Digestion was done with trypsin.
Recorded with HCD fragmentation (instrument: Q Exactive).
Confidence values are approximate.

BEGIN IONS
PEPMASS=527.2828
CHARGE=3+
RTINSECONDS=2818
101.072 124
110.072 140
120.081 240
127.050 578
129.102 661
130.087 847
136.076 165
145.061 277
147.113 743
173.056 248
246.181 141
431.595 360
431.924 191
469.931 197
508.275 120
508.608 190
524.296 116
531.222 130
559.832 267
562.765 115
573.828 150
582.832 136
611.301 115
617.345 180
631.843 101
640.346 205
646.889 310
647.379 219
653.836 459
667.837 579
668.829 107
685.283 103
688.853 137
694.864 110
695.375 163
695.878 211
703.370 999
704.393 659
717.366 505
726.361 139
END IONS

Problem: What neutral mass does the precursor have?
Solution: Subtract 1.00728 from the m/z and multiply the result by 3: 1578.827 Da.

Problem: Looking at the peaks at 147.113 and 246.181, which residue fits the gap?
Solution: Measured gap 99.068 versus residue mass 99.068: a match to valine (V).

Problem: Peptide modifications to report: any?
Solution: None to report.

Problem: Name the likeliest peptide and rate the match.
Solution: GDDSRPGPWRPLVK (almost certain)

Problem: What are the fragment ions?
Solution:
mz,ion
130.087,y1-NH3
147.113,y1
129.102,y1-H2O
704.393,y12^2
667.837,b12^2
717.366,b13^2
646.889,y11^2
145.061,a2
173.056,b2
695.878,y12-NH3^2
469.931,y12^3
508.608,y13^3 isotope
246.181,y2
531.222,b5
508.275,y13^3
562.765,b10^2
611.301,b11^2
685.283,b7